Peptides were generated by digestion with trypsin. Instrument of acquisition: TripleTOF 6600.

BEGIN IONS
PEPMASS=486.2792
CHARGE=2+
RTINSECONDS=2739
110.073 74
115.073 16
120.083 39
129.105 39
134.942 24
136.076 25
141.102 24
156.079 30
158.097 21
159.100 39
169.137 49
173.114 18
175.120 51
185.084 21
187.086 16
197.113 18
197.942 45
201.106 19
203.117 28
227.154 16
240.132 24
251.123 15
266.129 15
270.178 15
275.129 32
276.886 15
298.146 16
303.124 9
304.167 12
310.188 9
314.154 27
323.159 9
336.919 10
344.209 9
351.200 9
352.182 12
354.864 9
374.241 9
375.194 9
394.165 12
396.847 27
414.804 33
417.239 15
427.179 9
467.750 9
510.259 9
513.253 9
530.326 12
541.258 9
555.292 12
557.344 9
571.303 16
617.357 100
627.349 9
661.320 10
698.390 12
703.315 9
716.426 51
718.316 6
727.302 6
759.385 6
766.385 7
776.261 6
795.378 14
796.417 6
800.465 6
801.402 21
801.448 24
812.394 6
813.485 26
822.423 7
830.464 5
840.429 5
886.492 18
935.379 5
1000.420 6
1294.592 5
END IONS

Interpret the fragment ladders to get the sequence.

Precursor neutral mass is 970.544 Da (m/z 486.2792, charge state 2+).

Here is the y series, read from the C-terminus and starting from water plus a proton (19.018):
y1 175.120: +156.102 = R
y2 304.167: +129.047 = E
y3 417.239: +113.072 = L/I
y4 530.326: +113.087 = L/I
y5 617.357: +87.031 = S
y6 716.426: +99.069 = V
y7 813.485: +97.059 = P
From the last y ion to the whole peptide (MH+): 158.07 = possibly A + S, or G + T

That gives <gap 158.07>PVSLLER; these steps do not settle the rest. I and L are not distinguished.

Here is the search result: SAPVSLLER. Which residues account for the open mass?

Gap 158.07 -> SA (158.069)
Its calculated mass is 970.545 Da, and the precursor gives 970.544.

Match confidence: 99%
Assignments:
617.357	y5
175.120	y1
716.426	y6
813.485	y7
417.239	y3
530.326	y4
304.167	y2